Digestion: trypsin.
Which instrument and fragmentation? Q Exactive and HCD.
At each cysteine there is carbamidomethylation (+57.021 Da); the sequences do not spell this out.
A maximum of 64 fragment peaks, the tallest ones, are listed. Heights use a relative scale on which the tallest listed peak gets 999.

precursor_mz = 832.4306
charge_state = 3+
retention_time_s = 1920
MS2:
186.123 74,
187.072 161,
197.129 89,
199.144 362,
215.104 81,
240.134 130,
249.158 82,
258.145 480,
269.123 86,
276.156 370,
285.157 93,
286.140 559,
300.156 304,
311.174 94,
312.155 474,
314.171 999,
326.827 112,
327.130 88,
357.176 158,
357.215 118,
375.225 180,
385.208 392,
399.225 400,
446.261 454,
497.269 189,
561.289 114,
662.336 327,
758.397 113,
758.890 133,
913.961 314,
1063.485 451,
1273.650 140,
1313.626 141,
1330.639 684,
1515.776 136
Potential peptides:
  VVDALGNPVDGKGPLGNTETDAVEK (0.99)
Calculated monoisotopic mass: 2494.2551 Da | Backbone bonds with an ion: 12 of 24 | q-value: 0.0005 | Residues whose order the peaks leave open: L5-N7, P8-D10, G11-K12, G13-L15, G16-E19, E24-K25
Assigned peaks: 186.123 = internal GK, 187.072 = internal DA, 197.129 = internal PV, 199.144 = b2, 215.104 = internal VD, 258.145 = y2-18, 269.123 = internal GNP, 276.156 = y2, 285.157 = internal LGN, 286.140 = internal VDA, 300.156 = internal DAL, 311.174 = internal NPV, 312.155 = internal PVD, 314.171 = b3, 357.176 = internal DALG, 357.215 = y3-18, 375.225 = y3, 385.208 = b4, 399.225 = internal VDAL, 446.261 = y4, 497.269 = internal PVDGK, 561.289 = y5, 662.336 = y6, 913.961 = y18^2, 1063.485 = y10, 1313.626 = y13-17, 1330.639 = y13, 1515.776 = y15